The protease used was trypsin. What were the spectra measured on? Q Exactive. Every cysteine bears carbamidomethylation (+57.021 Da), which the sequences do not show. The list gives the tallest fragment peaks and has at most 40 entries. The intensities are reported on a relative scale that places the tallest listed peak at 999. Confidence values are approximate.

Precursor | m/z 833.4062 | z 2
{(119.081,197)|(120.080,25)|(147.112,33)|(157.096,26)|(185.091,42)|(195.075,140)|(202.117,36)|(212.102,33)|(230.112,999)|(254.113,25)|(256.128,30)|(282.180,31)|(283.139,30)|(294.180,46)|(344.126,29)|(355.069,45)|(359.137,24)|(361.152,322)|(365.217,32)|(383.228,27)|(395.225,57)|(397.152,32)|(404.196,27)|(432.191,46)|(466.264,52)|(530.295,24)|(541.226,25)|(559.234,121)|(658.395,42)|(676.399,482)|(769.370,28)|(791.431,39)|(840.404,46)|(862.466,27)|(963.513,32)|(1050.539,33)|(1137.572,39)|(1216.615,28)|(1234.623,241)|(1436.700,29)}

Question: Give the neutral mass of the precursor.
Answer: 1664.798 Da, which is the difference m/z − 1.00728 multiplied by 2.

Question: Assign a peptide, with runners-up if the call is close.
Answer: {"TQMAPSSTADPLATFK": "very strong"}

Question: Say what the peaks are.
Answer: y1 (147.112), y2 (294.180), y3 (395.225), y4 (466.264), y6 (676.399), y7 (791.431), y8 (862.466), y9 (963.513), y10 (1050.539), y11 (1137.572), y12 (1234.623), y14 (1436.700), b2 (230.112), b3 (361.152), b4 (432.191), y6-H2O (658.395), y12-H2O (1216.615), b2-H2O (212.102), b3-NH3 (344.126), a2 (202.117), a4 (404.196), int PS-CO (157.096), int PS (185.091), int APS (256.128), int PLA (282.180), int PLAT (383.228), int PLATF (530.295), int PSSTAD (559.234), immonium F (120.080)